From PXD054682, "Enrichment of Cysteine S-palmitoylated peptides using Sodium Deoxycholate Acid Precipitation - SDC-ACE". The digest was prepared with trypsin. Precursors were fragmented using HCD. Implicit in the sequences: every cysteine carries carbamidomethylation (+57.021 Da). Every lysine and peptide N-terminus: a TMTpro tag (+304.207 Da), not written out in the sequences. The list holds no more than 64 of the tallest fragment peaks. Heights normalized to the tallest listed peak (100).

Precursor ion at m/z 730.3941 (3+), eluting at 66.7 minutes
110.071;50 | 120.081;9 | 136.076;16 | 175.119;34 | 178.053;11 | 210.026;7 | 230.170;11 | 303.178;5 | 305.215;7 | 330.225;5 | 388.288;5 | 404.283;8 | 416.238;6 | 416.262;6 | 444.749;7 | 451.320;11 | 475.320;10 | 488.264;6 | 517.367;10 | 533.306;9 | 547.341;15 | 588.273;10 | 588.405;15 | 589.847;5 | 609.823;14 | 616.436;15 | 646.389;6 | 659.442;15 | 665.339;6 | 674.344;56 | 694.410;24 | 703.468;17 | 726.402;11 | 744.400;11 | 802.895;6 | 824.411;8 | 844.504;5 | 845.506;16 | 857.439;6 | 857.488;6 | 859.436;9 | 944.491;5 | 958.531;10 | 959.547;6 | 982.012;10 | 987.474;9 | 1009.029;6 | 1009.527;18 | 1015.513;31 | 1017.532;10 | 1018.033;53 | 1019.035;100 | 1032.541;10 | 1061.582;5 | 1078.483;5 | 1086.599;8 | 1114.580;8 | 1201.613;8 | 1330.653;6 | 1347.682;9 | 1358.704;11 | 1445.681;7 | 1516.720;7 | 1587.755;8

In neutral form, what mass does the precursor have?
First m/z − 1.00728, then × 3: 2188.160 Da.

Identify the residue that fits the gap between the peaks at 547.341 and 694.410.
Taking the difference yields 147.069, in agreement with phenylalanine (F), residue mass 147.068.

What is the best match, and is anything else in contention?
LEFHGSQQTLAEQLQR
Certainty: 99%

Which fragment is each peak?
{"immonium H": 110.071, "y1": 175.119, "b3": 694.410, "b2": 547.341, "y12": 1358.704, "y6": 744.400, "y8": 958.531, "immonium F": 120.081, "y9": 1086.599, "intact tag": 305.215, "b5++": 444.749, "y7": 857.488, "y3": 416.262, "b4++": 416.238, "b6++": 488.264, "y2": 303.178}